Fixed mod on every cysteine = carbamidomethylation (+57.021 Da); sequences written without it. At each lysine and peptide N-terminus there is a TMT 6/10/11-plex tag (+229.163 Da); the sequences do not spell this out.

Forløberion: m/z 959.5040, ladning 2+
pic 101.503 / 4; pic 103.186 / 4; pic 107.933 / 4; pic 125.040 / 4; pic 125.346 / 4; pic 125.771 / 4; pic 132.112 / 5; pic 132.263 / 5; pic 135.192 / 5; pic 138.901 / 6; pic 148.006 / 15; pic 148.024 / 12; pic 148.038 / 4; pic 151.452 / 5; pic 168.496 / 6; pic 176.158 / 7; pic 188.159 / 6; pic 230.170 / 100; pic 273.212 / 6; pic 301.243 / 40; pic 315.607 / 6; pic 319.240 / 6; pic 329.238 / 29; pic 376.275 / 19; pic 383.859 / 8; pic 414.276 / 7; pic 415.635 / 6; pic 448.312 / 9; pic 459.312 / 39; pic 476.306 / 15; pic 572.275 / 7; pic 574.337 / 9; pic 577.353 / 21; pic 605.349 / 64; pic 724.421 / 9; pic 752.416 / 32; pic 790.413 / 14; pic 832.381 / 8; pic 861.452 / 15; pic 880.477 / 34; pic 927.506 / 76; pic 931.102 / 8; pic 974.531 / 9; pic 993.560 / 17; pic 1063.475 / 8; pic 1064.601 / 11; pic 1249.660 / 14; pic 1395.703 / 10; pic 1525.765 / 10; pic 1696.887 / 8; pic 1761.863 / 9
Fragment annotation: y1 +K 376.275, b1 +V 329.238, b2 +F 476.306, b3 +E 605.349, b4 +F 752.416, b5 +Q 880.477, b6 +L 993.560, b7 +A 1064.601, b10 +SED 1395.703, y2-64 459.312, y3-64 574.337, y5-64 790.413, y6-64 861.452, y7-64 974.531, y9-64 1249.660, y11-64 1525.765, a1 301.243, a2 448.312, a3 577.353, a4 724.421, p-64^2+ 927.506, intact tag 230.170
Proposed sequence: VFEFQLASEDM[+15.9949]K [confident]
Molecular formula: C81[13C]8H138N16[15N]2O26S
Precursor mass error: -1.3 ppm
Intensity explained: 76%
Observed mass: 1916.993 Da
Order not fixed by the main ion series: S8-D10

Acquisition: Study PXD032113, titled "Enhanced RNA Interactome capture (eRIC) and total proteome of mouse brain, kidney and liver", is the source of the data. In terms of species, the sample is from Mus musculus. Recorded for this sample: strain: C57BL/6J; genotype: wild type. Proteins were digested with trypsin. MS instrument: Orbitrap Fusion Lumos.